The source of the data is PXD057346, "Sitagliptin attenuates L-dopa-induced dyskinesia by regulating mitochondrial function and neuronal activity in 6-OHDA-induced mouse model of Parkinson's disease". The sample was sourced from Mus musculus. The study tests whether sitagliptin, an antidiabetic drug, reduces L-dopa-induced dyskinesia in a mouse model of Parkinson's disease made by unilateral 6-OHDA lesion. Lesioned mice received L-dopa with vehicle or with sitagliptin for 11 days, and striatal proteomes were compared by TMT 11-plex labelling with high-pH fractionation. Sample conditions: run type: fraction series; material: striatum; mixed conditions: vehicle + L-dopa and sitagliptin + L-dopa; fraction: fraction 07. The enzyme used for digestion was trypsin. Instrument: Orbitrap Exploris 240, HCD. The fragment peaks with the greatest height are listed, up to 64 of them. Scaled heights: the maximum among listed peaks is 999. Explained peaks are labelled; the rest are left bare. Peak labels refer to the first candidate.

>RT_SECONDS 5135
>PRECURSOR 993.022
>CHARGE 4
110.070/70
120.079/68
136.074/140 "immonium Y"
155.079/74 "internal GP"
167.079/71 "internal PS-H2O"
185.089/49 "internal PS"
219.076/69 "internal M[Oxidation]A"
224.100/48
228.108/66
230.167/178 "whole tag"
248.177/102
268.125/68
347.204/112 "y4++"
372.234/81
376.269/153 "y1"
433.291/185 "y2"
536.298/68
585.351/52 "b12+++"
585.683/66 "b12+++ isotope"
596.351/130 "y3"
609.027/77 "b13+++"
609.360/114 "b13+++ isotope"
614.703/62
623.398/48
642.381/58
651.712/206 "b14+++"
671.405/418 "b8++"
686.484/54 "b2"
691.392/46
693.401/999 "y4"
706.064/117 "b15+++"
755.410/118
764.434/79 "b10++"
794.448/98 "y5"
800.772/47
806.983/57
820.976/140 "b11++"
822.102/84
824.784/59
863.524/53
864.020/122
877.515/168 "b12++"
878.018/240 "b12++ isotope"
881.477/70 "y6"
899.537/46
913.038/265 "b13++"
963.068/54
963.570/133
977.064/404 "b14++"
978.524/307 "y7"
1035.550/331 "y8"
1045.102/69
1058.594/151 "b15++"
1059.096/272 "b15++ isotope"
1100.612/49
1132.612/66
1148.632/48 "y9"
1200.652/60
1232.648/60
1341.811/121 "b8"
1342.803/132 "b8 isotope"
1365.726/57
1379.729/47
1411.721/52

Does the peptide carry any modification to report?
Yes, a TMT 6/10/11-plex tag on the N-terminus, a TMT 6/10/11-plex tag on K1, deamidation on N8, oxidation on M16 and a TMT 6/10/11-plex tag on K31.

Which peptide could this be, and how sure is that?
{"[TMT6plex]-K[TMT6plex]VPSRVTN[Deamidated]GELLAQYM[Oxidation]AEAASELGPSTPYGK[TMT6plex]": 0.95}

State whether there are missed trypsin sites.
Yes: after K1 and R5 (2 in all).

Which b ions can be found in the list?
b2, b8, b10, b11, b12, b13, b14 and b15.